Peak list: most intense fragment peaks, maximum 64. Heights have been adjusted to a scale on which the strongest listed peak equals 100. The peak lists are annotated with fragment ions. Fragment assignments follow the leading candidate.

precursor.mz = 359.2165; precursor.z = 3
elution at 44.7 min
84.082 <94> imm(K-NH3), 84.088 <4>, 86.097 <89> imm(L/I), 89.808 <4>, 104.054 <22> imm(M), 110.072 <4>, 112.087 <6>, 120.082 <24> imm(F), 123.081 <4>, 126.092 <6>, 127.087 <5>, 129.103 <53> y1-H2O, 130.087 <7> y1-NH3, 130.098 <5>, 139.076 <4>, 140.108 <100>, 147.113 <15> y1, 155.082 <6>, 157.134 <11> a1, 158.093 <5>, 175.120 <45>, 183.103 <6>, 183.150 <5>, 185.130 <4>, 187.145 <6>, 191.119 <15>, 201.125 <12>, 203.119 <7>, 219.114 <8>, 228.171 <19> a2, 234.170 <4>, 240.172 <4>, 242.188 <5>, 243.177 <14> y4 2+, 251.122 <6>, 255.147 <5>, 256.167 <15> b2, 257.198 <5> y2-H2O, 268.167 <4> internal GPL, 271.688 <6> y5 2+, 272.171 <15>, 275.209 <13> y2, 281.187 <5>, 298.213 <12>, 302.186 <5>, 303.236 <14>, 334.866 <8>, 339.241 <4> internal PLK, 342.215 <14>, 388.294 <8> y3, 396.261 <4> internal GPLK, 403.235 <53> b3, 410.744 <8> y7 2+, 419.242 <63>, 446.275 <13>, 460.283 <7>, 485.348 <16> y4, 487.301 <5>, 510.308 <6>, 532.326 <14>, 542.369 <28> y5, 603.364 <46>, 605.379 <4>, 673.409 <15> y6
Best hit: K(prop)AFMGPLKK
Estimated confidence: probable
Modified residues: propionylation on K1
Monoisotopic mass: 1074.6260 Da
Error: +1.6 ppm
Explained intensity: 50%
From protein: Large ribosomal subunit protein uL3 (RPL3, P39023)
Protein positions: 386-394
Measured neutral mass: 1074.628 Da

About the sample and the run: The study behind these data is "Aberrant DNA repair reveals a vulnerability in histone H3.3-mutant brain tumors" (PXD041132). Species: Homo sapiens. Experimental condition: strain: U2OS; material: cells (histone gel bands from total extract). Proteins were subjected to digestion with trypsin. The instrument in this experiment was Q Exactive HF; ions were fragmented by HCD.